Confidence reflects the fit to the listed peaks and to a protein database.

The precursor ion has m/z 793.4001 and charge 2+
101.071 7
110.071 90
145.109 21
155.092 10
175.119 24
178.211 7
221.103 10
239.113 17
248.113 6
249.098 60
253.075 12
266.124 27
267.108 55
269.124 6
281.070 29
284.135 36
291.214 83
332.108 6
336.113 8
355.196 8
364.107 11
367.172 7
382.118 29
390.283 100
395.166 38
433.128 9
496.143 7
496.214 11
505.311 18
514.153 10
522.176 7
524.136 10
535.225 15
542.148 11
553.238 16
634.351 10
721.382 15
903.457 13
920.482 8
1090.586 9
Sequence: [+42.0106]-SHQTGIQASEDVK[+144.1021]
Confidence: 0.99
PTMs: acetylation on the N-terminus and an iTRAQ 4-plex tag on K13 | Elemental formula: C63[13C]3H108N19[15N]O25 | Share of listed intensity explained: 72% | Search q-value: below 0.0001 | Protein match: Twinfilin-1 (Twf1, Q91YR1) | Protein's organism: Mus musculus | Residues the ladder does not order: S1-H2, Q7-A8
Peak labels:
101.071 7 imm. Q
110.071 90 imm. H
145.109 21 cleaved tag
155.092 10 ?
175.119 24 ?
178.211 7 ?
221.103 10 ?
239.113 17 a_2
248.113 6 ?
249.098 60 b_2-H2O
253.075 12 ?
266.124 27 internal HQ
267.108 55 b_2
269.124 6 ?
281.070 29 ?
284.135 36 ?
291.214 83 y_1
332.108 6 internal SED
336.113 8 ?
355.196 8 ?
364.107 11 ?
367.172 7 a_3
382.118 29 ?
390.283 100 y_2
395.166 38 b_3
433.128 9 ?
496.143 7 ?
496.214 11 b_4
505.311 18 y_3
514.153 10 ?
522.176 7 ?
524.136 10 ?
535.225 15 b_5-H2O
542.148 11 ?
553.238 16 b_5
634.351 10 y_4
721.382 15 y_5
903.457 13 y_7-NH3
920.482 8 y_7
1090.586 9 y_9

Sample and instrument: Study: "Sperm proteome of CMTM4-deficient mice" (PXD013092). Sample species: Mus musculus. The sample: material: sperm; itraq mix: Cmtm4 knockout and wild type. The proteins underwent trypsin digestion. Instrument | Q Exactive.